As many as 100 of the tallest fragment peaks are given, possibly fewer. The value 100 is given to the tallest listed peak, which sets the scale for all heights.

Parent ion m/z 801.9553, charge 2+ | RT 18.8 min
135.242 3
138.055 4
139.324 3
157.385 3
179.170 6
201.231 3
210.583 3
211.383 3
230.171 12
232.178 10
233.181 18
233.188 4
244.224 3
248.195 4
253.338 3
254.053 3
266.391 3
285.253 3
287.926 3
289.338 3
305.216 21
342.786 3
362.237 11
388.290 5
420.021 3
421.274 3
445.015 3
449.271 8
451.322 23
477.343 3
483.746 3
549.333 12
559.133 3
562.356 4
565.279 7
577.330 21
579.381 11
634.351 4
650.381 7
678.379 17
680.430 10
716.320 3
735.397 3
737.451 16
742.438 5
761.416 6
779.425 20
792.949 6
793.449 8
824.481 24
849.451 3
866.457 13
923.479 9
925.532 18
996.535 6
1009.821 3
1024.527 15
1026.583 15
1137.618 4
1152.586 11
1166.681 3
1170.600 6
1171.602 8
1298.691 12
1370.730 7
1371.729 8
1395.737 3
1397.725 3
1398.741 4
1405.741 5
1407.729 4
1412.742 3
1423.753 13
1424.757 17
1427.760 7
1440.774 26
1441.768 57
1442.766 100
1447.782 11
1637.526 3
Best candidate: (+304.21)-GSQTTSGTQK(+304.21)
Confidence: 0.99
Molecular formula: C54[13C]14H117N15[15N]4O24
Mass error: +5.6 ppm
Observed mass: 1601.896 Da
Order taken from the database: none
Fragment assignments: y1 at 451.322, y2 at 579.381, y3 at 680.430, y4 at 737.451, y5 at 824.481, y6 at 925.532, y7 at 1026.583, b1 at 362.237, b2 at 449.271, b3 at 577.330, b4 at 678.379, b5 at 779.425, b6 at 866.457, b7 at 923.479, b8 at 1024.527, b9 at 1152.586, y2-NH3 at 562.356, y8-NH3 at 1137.618, b5-H2O at 761.416, a2 at 421.274, a3 at 549.333, a4 at 650.381, a8 at 996.535, parent-H2O++ at 792.949, parent-NH3++ at 793.449, tag ion at 305.216

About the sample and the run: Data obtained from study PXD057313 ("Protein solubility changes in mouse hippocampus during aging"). Sample: Mus musculus. Experimental condition: run type: fraction series; material: hippocampus; fraction: 40. The digesting enzyme was trypsin. Which instrument and fragmentation? Orbitrap Exploris 480 and HCD.